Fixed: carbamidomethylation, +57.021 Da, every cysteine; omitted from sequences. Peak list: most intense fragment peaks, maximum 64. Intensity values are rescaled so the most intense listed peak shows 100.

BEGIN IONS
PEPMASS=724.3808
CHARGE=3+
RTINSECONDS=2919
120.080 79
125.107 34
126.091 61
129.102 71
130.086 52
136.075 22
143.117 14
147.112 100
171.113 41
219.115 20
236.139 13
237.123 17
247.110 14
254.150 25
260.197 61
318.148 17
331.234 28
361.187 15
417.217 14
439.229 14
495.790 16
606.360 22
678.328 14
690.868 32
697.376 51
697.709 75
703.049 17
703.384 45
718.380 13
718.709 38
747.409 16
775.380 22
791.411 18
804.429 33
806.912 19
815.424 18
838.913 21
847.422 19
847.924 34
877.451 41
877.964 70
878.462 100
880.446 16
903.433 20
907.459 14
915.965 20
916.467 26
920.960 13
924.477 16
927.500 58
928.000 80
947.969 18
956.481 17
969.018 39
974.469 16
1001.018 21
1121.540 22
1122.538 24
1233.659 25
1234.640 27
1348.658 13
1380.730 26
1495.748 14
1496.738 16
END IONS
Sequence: [+42.0106]-KM[+15.9949]VFNIFGADRIDQFAIK
Estimated probability: 0.90
Formula: C100H155N25O27S | Precursor error: -1.8 ppm | Matched intensity: 68% | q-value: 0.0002 | Order not fixed by the main ion series: G8-D10, R11-D13
Ions assigned: 147.11 (y1); 260.20 (y2); 331.23 (y3); 606.36 (y5); 495.79 (y8++); 1233.66 (y11); 1380.73 (y12); 690.87 (y12++); 747.41 (y13++); 804.43 (y14++); 877.96 (y15++); 927.50 (y16++); 1001.02 (y17++); 171.11 (b1); 318.15 (b2); 417.22 (b3); 678.33 (b5); 791.41 (b6); 847.42 (b14++); 920.96 (b15++); 956.48 (b16++); 129.10 (y1-H2O); 130.09 (y1-NH3); 703.38 (y6-H2O); 969.02 (y17-CH4SO++); 254.15 (b2-CH4SO); 838.91 (b14-NH3++); 947.97 (b16-NH3++); 143.12 (a1); 703.05 (p-CH4SO+++); 718.38 (p-H2O+++); 718.71 (p-NH3+++); 219.12 (int(FA)); 247.11 (int(M[+15.9949]V)); 361.19 (int(VFN)); 120.08 (Imm-F); 847.92 (b14++ iso1); 878.46 (y15++ iso1); 928.00 (y16++ iso1)

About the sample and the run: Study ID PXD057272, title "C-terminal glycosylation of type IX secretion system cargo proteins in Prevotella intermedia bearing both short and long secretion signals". organism=Prevotella intermedia ATCC 25611 = DSM 20706. Recorded for this sample: strain: ATCC 25611; medium: brain-heart infusion and tryptic soy broth with hemin, vitamin K and cysteine; time: 24 h growth. enzyme=trypsin. The mass spectrometer was Orbitrap Fusion Lumos.